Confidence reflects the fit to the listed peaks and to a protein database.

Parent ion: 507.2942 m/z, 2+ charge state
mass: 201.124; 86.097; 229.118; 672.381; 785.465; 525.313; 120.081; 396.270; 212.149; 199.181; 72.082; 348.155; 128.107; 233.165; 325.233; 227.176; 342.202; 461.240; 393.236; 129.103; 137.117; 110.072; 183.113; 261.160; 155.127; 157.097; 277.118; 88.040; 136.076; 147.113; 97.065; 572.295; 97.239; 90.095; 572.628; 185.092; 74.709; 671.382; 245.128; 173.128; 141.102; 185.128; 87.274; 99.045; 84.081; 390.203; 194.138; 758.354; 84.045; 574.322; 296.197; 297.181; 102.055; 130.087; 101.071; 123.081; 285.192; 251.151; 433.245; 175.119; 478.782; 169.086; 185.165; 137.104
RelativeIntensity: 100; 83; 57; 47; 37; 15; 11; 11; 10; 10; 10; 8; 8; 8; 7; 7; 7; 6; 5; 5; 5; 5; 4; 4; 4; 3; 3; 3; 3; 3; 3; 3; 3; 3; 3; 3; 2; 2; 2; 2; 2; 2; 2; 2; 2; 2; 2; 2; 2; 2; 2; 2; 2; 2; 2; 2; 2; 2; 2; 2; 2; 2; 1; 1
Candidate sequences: {"DLLFEALGK[+8.0142]": "99%"}
Modifications: a heavy SILAC label on K9; Elemental formula: C41[13C]6H76N8[15N]2O14; Precursor error: +5.3 ppm; Explained intensity: 82%; Cleavages seen: 7 of 8; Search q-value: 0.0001; From protein: Phenylalanine--tRNA ligase beta subunit (beta-PheRS, Q9VCA5); Taxon: Drosophila melanogaster; Observed mass: 1012.574 Da; Order not shown by the fragments: D1-L2
Annotated peaks: 155.127 (y1), 212.149 (y2), 325.233 (y3), 396.270 (y4), 525.313 (y5), 672.381 (y6), 785.465 (y7), 393.236 (y7^2), 229.118 (b2), 342.202 (b3), 137.117 (y1-H2O), 194.138 (y2-H2O), 88.040 (a1), 201.124 (a2), 185.128 (AL internal), 199.181 (LL-CO internal), 227.176 (LL internal), 233.165 (LF-CO internal), 261.160 (LF internal), 277.118 (FE internal), 348.155 (FEA internal), 390.203 (LFE internal), 461.240 (LFEA internal), 84.045 (immonium E-H2O), 86.097 (immonium L/I), 102.055 (immonium E), 120.081 (immonium F)

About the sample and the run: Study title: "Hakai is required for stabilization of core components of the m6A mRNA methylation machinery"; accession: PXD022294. The origin of the sample is Drosophila melanogaster. Conditions of this sample: strain: S2R+; material: cells; silac mix: Hakai knockdown (heavy) vs lacZ control knockdown (light), forward. Peptides were generated by digestion with trypsin. Spectra were acquired by HCD fragmentation; the instrument was Q Exactive Plus.